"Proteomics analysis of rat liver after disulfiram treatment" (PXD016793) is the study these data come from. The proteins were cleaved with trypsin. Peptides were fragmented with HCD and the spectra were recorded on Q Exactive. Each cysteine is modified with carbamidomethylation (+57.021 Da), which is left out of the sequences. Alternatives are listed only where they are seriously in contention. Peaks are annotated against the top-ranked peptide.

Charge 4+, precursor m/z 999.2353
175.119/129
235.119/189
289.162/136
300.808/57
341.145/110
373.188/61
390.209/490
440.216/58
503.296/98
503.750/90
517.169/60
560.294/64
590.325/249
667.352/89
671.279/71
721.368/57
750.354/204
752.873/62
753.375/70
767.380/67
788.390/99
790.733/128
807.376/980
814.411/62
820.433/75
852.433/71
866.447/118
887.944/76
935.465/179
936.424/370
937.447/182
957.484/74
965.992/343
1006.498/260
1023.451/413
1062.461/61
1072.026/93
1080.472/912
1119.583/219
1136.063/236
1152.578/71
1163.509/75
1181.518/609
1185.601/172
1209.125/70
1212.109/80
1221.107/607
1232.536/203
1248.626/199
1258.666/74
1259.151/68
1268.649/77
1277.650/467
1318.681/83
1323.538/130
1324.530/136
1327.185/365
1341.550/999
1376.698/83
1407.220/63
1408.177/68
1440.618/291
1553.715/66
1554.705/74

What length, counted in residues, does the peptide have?
36 residues long.

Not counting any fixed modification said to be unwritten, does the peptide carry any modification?
No modification to report.

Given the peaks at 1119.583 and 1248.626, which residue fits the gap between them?
Peak-to-peak difference 129.043; matches glutamate (E), residue mass 129.043.

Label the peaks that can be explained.
175.12 [y(1)+ +R]; 289.16 [y(2)+ +N]; 390.21 [y(3)+ +T]; 503.30 [y(4)+ +I]; 590.33 [y(5)+ +S]; 750.35 [y(6)+ +C]; 807.38 [y(7)+ +G]; 936.42 [y(8)+ +E]; 1023.45 [y(9)+ +S]; 1080.47 [y(10)+ +G]; 1181.52 [y(11)+ +T]; 1341.55 [y(12)+ +C]; 671.28 [y(12)++]; 1440.62 [y(13)+ +V]; 1553.72 [y(14)+ +L]; 235.12 [b(2)+ +HP]; 721.37 [b(6)+]; 820.43 [b(7)+ +V]; 935.47 [b(8)+ +D]; 1006.50 [b(9)+ +A]; 503.75 [b(9)++]; 1119.58 [b(10)+ +L]; 560.29 [b(10)++]; 1248.63 [b(11)+ +E]; 1376.70 [b(12)+ +Q]; 752.87 [b(13)++ +Q]; 788.39 [b(14)++ +A]; 852.43 [b(15)++ +Q]; 887.94 [b(16)++ +A]; 965.99 [b(17)++ +R]; 1072.03 [b(19)++ +PD]; 1136.06 [b(20)++ +Q]; 1185.60 [b(21)++ +V]; 790.73 [b(21)+++]; 1221.11 [b(22)++ +A]; 814.41 [b(22)+++]; 1277.65 [b(23)++ +L]; 1327.19 [b(24)++ +V]; 1407.22 [b(25)++ +C]; 373.19 [y(3)-NH3+]; 1062.46 [y(10)-H2O+]; 1163.51 [y(11)-H2O+]; 1323.54 [y(12)-H2O+]; 1324.53 [y(12)-NH3+]; 957.48 [b(17)-NH3++]; 1212.11 [b(22)-H2O++]; 1268.65 [b(23)-H2O++]; 1318.68 [b(24)-NH3++]; 341.15 [internal PDQ]; 440.22 [internal PDQV]; 753.38 [b(13)++ isotope]; 1554.71 [y(14)+ isotope]

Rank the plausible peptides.
HPPELFVDALEQQAQARPDQVALVCTGSEGCSITNR
How sure: 0.99
Alternative assignments: none in contention